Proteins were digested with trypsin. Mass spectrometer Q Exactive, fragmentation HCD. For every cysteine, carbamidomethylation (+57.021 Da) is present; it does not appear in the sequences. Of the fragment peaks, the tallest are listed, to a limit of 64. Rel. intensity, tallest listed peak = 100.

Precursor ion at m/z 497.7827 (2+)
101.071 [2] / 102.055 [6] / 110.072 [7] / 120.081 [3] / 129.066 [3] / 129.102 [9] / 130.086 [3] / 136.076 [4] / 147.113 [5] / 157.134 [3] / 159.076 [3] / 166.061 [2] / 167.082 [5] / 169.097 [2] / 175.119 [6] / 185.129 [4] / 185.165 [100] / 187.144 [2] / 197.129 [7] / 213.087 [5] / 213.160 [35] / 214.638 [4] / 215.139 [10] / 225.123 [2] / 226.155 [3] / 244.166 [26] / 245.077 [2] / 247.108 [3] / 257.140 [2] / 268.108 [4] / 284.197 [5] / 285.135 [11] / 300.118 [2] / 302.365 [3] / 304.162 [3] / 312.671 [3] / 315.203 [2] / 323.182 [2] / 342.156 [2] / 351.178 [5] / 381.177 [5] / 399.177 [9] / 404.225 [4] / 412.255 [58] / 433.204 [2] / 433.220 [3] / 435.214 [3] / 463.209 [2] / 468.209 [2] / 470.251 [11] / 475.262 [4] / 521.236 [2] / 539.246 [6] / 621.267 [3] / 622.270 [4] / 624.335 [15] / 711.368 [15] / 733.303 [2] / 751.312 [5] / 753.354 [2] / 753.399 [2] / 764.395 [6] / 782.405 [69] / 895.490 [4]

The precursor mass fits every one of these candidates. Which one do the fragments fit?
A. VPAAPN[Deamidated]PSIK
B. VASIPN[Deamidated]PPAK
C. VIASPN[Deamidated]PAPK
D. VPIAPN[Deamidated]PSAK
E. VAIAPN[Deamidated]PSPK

C

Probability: 98%
Peaks accounted for: 129.102 y1-H2O, 130.086 y1-NH3, 147.113 y1, 157.134 int(IA-CO), 159.076 int(AS), 169.097 int(PA), 185.129 int(IA), 185.165 a2, 213.087 int(PN[Deamidated]), 213.160 b2, 226.155 y2-H2O, 244.166 y2, 284.197 b3, 300.118 int(SPN[Deamidated]), 304.162 y6-NH3 2+, 312.671 y6 2+, 315.203 y3, 381.177 int(PN[Deamidated]PA), 412.255 y4, 624.335 y6, 711.368 y7, 764.395 y8-H2O, 782.405 y8, 895.490 y9